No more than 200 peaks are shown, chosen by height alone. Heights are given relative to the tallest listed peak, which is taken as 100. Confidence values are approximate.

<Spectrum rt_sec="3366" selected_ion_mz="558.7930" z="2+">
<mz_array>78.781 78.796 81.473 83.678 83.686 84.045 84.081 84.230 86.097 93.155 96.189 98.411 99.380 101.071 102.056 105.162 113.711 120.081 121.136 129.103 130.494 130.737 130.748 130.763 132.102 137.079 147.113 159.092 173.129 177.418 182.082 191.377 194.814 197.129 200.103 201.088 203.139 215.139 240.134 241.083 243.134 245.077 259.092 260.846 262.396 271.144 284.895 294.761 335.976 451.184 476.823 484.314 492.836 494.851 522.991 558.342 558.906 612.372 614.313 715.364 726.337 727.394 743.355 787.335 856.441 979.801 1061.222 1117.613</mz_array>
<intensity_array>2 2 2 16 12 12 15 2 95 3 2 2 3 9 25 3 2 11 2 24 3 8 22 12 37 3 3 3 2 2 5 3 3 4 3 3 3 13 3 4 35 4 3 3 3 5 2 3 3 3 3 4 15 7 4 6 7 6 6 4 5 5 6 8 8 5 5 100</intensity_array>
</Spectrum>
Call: LEKLQDEEL
P(correct): 99%
Could also be: n/a
Matched intensity: 41%
Assigned peaks:
86.097  immonium L/I
132.102  y1
243.134  b2
102.056  immonium E
84.081  immonium K-17
215.139  a2
84.045  immonium E-18
101.071  immonium Q
856.441  b7
612.372  b5
727.394  b6
484.314  b4

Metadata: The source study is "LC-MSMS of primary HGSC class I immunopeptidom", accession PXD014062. The sample under study is from Homo sapiens. Tumor homogenized in CHAPS lysis buffer; MHC class I peptides immunoprecipitated with W6/32 antibody beads, dried; nano-LC C18 56-min gradient on Q Exactive HF, data-dependent top-20 MS/MS. Conditions of this sample: material: ovarian tumor tissue; clinical group: high-grade serous ovarian carcinoma; extract: MHC class I immunoprecipitated peptides (W6/32). The peptides were measured without protease digestion. Measurements were performed with Q Exactive HF as the instrument.